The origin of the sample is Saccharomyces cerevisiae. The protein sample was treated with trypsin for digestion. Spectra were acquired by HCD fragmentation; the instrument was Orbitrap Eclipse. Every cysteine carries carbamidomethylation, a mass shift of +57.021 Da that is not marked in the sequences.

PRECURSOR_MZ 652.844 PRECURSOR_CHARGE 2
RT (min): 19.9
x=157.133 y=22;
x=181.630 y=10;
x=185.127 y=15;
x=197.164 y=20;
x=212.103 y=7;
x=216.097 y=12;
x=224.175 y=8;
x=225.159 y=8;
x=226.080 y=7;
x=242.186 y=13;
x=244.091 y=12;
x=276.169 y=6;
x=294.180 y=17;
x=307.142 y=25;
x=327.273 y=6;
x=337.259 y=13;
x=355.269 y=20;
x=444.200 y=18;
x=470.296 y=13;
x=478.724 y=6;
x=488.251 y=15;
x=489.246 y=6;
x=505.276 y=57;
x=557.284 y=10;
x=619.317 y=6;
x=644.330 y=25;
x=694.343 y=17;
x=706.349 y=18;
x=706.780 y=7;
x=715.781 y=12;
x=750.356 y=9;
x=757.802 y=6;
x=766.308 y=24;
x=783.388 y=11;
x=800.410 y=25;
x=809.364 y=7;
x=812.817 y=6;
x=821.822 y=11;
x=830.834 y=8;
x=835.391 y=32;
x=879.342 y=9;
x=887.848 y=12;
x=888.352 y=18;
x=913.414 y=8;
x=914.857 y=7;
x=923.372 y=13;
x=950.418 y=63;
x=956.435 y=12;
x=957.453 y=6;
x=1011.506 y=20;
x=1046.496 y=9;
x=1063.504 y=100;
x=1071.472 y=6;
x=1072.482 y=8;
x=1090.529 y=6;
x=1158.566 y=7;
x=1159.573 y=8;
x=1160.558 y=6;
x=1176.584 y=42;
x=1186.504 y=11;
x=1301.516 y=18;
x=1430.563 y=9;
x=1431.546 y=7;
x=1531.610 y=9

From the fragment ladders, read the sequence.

Taking the precursor at m/z 652.844 with its charge of 2+, we get a neutral mass of 1303.673 Da.

From the C-terminus, the y series, with water plus one proton (19.018) as its origin:
y2 294.180: +275.162 = a gap that may be F + K (this step gives no order)
y4 505.276: +211.096 = a gap that may be N + P (this step gives no order)
y5 619.317: +114.041 = N
y6 706.349: +87.032 = S
y7 835.391: +129.042 = E
y8 950.418: +115.027 = D
y9 1063.504: +113.086 = L/I
y10 1176.584: +113.080 = L/I
Difference between MH+ and the last y ion: 128.10 = K

With a proton (1.007) as the starting point, the b ladder from the N-terminus reads:
b2 242.186: +241.179 = a gap that may be K + L/I (this step gives no order)
b3 355.269: +113.083 = L/I
b4 470.296: +115.027 = D
b(n) 800.410: +330.114 = an unresolved gap
b(n) 1011.506: +211.096 = a gap that may be N + P (this step gives no order)
b(n) 1158.566: +147.060 = F
Taking water and the last b ion from MH+ leaves 128.10 = K

That gives KLLDESN[211.096]FK; these steps do not settle the rest. Leu and Ile weigh the same, so both are written L.

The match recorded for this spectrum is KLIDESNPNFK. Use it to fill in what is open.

PN weighs 211.096, for the gap of 211.096.
Calculated mass 1303.677 Da; observed 1303.673 Da.

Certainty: 0.99
Fragment ions: 212.103 = int NP; 224.175 = b(2)-H2O; 225.159 = b(2)-NH3; 242.186 = b(2); 276.169 = y(2)-H2O; 294.180 = y(2); 327.273 = a(3); 337.259 = b(3)-H2O; 355.269 = b(3); 470.296 = b(4); 488.251 = y(4)-NH3; 505.276 = y(4); 619.317 = y(5); 644.330 = precursor-NH3^2; 706.349 = y(6); 783.388 = b(7)-NH3; 800.410 = b(7); 835.391 = y(7); 950.418 = y(8); 1011.506 = b(9); 1063.504 = y(9); 1158.566 = b(10); 1159.573 = b(10) iso1; 1176.584 = y(10)